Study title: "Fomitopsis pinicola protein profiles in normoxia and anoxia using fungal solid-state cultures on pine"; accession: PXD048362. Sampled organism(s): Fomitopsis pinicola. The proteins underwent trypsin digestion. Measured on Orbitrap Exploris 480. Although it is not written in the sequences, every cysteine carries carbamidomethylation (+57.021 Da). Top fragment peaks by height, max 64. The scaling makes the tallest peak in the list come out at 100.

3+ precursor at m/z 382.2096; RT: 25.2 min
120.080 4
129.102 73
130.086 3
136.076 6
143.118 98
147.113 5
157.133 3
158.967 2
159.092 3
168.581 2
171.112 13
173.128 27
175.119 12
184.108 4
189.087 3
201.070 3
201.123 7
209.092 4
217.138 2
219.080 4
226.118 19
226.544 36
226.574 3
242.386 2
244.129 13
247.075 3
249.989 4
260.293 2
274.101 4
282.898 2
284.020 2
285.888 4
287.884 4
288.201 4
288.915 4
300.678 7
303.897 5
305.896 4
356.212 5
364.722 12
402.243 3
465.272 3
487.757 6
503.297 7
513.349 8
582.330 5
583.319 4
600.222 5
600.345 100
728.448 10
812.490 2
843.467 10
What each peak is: 175.119 [y1]; 288.201 [y2]; 402.243 [y3]; 503.297 [y4]; 600.345 [y5]; 300.678 [y5++]; 728.448 [y6]; 364.722 [y6++]; 843.467 [y7]; 487.757 [y8++]; 171.112 [b2]; 582.330 [y5-H2O]; 583.319 [y5-NH3]; 356.212 [y6-NH3++]; 143.118 [a2]; 219.080 [internal MD-CO]; 244.129 [internal DK]; 247.075 [internal MD]
Candidates, best first:
  GLMDKPTNIR - 0.99
Modifications: none; Elemental formula: C48H85N15O15S; Calculated monoisotopic mass: 1143.6070 Da; Intensity explained: 55%; Cleavages seen: 8 of 9; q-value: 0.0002; Protein: Elongation factor 2 (FOMPIDRAFT_1023239, S8E972); Precursor neutral mass: 1143.607 Da; Residues the ladder does not order: G1-L2